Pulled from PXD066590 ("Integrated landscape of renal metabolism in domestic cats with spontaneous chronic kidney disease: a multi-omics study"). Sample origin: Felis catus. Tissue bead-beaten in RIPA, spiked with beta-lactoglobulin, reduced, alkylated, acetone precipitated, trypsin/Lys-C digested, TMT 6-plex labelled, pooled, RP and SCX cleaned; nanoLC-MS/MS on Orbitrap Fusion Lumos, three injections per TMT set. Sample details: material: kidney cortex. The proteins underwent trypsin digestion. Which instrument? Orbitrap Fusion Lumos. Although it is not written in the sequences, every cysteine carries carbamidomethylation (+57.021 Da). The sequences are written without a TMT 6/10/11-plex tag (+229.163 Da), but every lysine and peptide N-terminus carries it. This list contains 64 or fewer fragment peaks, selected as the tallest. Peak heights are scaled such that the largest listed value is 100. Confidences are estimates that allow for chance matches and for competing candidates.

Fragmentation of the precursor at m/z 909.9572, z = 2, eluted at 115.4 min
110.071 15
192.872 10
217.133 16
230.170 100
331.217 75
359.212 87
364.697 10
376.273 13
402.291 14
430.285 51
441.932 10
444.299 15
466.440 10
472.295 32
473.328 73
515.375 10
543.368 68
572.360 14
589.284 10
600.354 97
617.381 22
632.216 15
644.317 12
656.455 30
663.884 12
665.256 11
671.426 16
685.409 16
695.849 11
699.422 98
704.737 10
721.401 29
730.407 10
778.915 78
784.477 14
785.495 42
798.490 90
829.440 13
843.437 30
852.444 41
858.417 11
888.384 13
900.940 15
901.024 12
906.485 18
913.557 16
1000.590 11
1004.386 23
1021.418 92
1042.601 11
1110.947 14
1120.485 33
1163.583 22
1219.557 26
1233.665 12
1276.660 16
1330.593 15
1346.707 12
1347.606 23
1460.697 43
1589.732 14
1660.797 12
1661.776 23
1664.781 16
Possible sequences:
1. EIQVVPFQRDDED	99%
PTMs: only the fixed ones
Calculated mass: 1817.8998 Da
Precursor mass error: -0.0 ppm
Share of listed intensity explained: 58%
Backbone bonds with an ion: 10 of 12
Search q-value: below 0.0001
From protein: Inositol-1-monophosphatase (IMPA1, A0ABI7W7E2)
Organism: Felis catus
Order not shown by the fragments: P6-F7, Q8-R9
Fragment annotation:
230.170	whole tag
331.217	a(1)
359.212	b(1)
444.299	a(2)
472.295	b(2)
572.360	a(3)
600.354	b(3)
632.216	y(5)-NH3
644.317	int(PFQRD)
663.884	b(9)^2
671.426	a(4)
699.422	b(4)
721.401	b(10)^2
778.915	b(11)^2
798.490	b(5)
843.437	b(12)^2
1004.386	y(8)-NH3
1021.418	y(8)
1042.601	b(7)
1120.485	y(9)
1219.557	y(10)
1330.593	y(11)-NH3
1347.606	y(11)
1460.697	y(12)